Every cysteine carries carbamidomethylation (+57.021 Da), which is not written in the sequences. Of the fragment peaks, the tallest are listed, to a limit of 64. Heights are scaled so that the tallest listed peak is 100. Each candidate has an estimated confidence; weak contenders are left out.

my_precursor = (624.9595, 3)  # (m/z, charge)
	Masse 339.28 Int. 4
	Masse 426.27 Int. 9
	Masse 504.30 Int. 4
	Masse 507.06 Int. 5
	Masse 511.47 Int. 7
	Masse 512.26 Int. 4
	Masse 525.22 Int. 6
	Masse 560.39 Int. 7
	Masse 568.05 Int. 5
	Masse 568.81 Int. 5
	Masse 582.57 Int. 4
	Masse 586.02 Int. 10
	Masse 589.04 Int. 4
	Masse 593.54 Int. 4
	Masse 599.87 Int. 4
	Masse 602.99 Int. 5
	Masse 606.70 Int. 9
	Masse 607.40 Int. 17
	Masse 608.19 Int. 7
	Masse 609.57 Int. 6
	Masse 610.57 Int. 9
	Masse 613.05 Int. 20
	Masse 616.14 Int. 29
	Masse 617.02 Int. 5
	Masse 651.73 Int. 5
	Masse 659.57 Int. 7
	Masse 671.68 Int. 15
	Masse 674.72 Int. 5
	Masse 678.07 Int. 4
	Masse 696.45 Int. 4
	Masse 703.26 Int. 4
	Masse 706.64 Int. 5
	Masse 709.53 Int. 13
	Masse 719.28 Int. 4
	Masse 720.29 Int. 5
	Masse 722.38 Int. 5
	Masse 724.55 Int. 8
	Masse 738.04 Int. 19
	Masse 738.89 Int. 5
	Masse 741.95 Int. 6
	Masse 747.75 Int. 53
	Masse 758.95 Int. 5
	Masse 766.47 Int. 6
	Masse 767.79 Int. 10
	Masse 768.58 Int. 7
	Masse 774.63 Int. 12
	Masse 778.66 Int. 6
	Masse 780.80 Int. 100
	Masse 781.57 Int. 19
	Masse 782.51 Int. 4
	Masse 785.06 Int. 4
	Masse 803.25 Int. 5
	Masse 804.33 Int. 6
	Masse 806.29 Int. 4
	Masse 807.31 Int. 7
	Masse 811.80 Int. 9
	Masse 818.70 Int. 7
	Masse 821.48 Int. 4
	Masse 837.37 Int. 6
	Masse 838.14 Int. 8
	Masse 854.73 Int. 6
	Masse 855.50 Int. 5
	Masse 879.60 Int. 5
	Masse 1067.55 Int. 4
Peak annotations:
y(3)+ +GPR[+10.0083]	339.28
y(4)+ +S	426.27
y(5)+ +V	525.22
y(9)++	504.30
y(10)++ +E	568.81
y(15)++	811.80
b(13)++	724.55
b(14)++ +S	767.79
Call: YSISNTAEFGDYVSGPR[+10.0083] [90%]
Modified residues: a heavy SILAC label on R17; Molecular formula: C76[13C]6H119N17[15N]4O29; Error: +0.1 ppm; Intensity explained: 9%; Bond coverage: 6 of 16; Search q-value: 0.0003; Source protein: Ketol-acid reductoisomerase (NADP(+)) (ilvC, A6QIQ2); Residues: 248-264; Species: Staphylococcus aureus; Order taken from the database: Y1-S2, I3-A7, F9-Y12, G15-R17

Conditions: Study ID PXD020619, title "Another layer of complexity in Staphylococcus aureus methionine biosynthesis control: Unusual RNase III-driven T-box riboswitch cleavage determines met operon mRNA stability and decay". The specimen is from Staphylococcus aureus subsp. aureus str. Newman. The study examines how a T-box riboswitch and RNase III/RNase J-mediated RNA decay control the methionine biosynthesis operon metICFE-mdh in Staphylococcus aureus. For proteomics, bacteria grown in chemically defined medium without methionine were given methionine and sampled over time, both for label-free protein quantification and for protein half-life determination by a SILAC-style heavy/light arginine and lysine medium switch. Proteins were digested with trypsin. The data were collected using CID fragmentation. Fragment tolerance: 0.5 m/z.